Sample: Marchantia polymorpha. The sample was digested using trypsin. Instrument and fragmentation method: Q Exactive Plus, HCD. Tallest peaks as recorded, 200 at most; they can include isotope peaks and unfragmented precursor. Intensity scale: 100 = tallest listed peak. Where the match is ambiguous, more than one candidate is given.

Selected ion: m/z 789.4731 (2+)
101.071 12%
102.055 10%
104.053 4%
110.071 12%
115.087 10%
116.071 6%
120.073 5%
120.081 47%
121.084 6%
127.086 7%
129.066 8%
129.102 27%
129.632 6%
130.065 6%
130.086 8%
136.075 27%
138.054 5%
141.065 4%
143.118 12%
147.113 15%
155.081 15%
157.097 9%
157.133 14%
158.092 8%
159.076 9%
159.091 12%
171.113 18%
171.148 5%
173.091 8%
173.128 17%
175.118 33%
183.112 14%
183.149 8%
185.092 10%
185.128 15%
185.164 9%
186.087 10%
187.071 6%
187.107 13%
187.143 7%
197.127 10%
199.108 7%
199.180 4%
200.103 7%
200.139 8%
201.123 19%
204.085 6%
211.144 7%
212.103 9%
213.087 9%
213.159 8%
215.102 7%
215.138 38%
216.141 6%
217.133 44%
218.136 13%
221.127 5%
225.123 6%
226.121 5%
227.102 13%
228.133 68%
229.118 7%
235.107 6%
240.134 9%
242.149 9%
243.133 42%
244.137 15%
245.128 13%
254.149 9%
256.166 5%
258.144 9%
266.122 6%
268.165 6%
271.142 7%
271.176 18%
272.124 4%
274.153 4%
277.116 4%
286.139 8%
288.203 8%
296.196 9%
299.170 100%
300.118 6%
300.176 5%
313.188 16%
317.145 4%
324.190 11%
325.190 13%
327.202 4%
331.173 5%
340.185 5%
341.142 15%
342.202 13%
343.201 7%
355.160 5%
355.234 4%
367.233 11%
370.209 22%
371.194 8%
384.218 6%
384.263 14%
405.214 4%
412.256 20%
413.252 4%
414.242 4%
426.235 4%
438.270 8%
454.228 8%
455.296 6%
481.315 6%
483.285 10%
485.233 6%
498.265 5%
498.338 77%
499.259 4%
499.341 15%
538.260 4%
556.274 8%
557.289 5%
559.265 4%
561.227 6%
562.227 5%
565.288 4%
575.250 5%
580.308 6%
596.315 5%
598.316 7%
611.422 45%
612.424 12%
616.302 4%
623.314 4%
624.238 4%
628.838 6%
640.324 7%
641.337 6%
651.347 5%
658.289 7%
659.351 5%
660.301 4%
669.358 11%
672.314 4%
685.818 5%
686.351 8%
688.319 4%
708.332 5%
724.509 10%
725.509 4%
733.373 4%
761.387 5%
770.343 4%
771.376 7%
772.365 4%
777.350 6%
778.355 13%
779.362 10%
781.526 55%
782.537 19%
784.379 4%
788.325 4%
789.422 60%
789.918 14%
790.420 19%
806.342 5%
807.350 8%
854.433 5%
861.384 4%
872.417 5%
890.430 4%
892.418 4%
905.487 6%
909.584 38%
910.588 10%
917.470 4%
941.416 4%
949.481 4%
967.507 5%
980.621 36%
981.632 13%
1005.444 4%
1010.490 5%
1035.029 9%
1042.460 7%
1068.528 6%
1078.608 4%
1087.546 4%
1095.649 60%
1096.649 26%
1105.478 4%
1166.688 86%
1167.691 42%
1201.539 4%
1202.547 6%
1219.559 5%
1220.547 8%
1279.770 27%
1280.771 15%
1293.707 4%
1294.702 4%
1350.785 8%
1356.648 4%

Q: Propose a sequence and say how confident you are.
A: GAVAIADAQGILPIIR (firm)

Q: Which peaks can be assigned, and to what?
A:
y(1)+ 175.118
y(2)+ 288.203
y(4)+ 498.338
y(5)+ 611.422
y(6)+ 724.509
y(7)+ 781.526
y(8)+ 909.584
y(8)++ 455.296
y(9)+ 980.621
y(10)+ 1095.649
y(11)+ 1166.688
y(12)+ 1279.770
b(2)+ 129.066
b(3)+ 228.133
b(4)+ 299.170
b(5)+ 412.256
b(7)+ 598.316
b(8)+ 669.358
b(10)+ 854.433
y(1)-NH3+ 158.092
y(2)-NH3+ 271.176
y(3)-NH3+ 384.263
y(4)-NH3+ 481.315
b(7)-H2O+ 580.308
b(8)-H2O+ 651.347
a(2)+ 101.071
a(3)+ 200.139
int. AV-CO 143.118
int. AI-CO 157.133
int. AD-CO 159.076
int. AV 171.113
int. LP-CO 183.149
int. AI 185.128
int. QG 186.087
int. AD 187.071
int. AQ 200.103
int. LP 211.144
int. AVA 242.149
int. AIA 256.166
int. AVAI 355.234
int. AQGI 370.209
int. AIAD 371.194
b(4)+ 13C 300.176
y(4)+ 13C 499.341
y(5)+ 13C 612.424
y(6)+ 13C 725.509
y(8)+ 13C 910.588
y(9)+ 13C 981.632
y(10)+ 13C 1096.649
y(11)+ 13C 1167.691
y(12)+ 13C 1280.771